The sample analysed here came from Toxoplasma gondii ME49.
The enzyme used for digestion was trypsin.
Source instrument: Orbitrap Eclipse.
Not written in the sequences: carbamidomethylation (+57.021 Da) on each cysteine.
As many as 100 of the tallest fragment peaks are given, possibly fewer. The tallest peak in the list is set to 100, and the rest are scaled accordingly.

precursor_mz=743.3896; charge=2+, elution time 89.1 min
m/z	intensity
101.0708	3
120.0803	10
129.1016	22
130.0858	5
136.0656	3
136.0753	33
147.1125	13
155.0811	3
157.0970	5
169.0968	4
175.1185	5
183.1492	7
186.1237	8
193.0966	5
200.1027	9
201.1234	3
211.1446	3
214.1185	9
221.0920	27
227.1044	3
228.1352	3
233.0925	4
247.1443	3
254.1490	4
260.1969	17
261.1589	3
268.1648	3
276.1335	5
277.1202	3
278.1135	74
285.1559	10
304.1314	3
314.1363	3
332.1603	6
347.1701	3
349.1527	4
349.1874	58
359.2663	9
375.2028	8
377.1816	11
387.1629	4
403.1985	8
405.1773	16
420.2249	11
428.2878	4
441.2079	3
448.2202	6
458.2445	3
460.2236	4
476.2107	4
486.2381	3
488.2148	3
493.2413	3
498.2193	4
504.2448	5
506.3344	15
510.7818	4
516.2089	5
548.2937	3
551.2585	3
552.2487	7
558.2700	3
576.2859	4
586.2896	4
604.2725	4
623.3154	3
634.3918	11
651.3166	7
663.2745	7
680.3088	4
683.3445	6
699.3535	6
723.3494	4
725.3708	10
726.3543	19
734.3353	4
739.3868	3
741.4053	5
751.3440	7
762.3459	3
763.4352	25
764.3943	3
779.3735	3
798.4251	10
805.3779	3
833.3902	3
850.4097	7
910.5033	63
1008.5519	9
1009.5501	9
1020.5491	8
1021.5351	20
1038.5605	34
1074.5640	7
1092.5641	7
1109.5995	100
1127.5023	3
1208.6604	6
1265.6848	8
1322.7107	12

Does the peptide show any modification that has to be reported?
No.

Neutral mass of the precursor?
That works out to 1484.765 Da: (m/z − 1.00728) × 2.

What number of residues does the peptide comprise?
Length: 13 residues.

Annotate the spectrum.
147.1125 → y_1
260.1969 → y_2
359.2663 → y_3
506.3344 → y_4
634.3918 → y_5
763.4352 → y_6
910.5033 → y_7
1038.5605 → y_8
1109.5995 → y_9
1208.6604 → y_10
1265.6848 → y_11
1322.7107 → y_12
221.0920 → b_2
278.1135 → b_3
377.1816 → b_4
448.2202 → b_5
723.3494 → b_7
129.1016 → y_1-H2O
130.0858 → y_1-NH3
1020.5491 → y_8-H2O
1021.5351 → y_8-NH3
510.7818 → y_8-H2O^2
1092.5641 → y_9-NH3
558.2700 → b_6-H2O
193.0966 → a_2
349.1874 → a_4
420.2249 → a_5
157.0970 → internal-GV
200.1027 → internal-AQ
214.1185 → internal-GGV
228.1352 → internal-GVA
247.1443 → internal-FV
276.1335 → internal-QF
277.1202 → internal-FE
285.1559 → internal-GGVA
347.1701 → internal-AQF
375.2028 → internal-QFV
405.1773 → internal-QFE
476.2107 → internal-AQFE
504.2448 → internal-EQFV
552.2487 → internal-FEQF
101.0708 → imm. Q
120.0803 → imm. F
136.0753 → imm. Y

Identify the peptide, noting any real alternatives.
YGGVAQFEQFVLK
Conf.: high

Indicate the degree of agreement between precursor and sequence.
That is an error of -1.2 ppm, since the calculated m/z is 743.3905.